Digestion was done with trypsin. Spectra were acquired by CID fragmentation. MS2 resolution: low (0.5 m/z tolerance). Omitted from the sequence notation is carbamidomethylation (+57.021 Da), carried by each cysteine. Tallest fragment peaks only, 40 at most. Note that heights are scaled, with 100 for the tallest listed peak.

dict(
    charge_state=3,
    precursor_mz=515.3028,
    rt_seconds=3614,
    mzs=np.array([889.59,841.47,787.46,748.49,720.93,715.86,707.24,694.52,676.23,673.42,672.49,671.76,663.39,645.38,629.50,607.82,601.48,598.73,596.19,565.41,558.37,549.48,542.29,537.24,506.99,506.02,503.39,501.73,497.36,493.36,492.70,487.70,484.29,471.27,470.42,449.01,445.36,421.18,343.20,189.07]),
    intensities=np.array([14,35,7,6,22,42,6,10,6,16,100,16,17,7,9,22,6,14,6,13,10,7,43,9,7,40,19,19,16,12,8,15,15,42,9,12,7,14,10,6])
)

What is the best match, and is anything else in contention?
1) LSEVK[+8.0142]PLNIAQASR[+10.0083] [near certain, 99%]

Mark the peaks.
y12(2+) at 672.49, y5 at 542.29, y13(2+) at 715.86, y4 at 471.27, y11(2+) at 607.82, b9(2+) at 501.73, y12-H2O(2+) at 663.39, b8 at 889.59, b5 at 565.41, y3 at 343.20, y10(2+) at 558.37, b10(2+) at 537.24, y10-H2O(2+) at 549.48, b8(2+) at 445.36, b6-NH3 at 645.38, b11(2+) at 601.48

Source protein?
tRNA uridine 5-carboxymethylaminomethyl modification enzyme MnmG (mnmG, A6QKK1), residues 586 to 599.

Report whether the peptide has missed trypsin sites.
Count: 0.

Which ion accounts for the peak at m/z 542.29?
The peak at m/z 542.29 belongs to y5, i.e. the last 5 residues (AQASR), charge 1+.

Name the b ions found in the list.
b5, b8, b9, b10 and b11.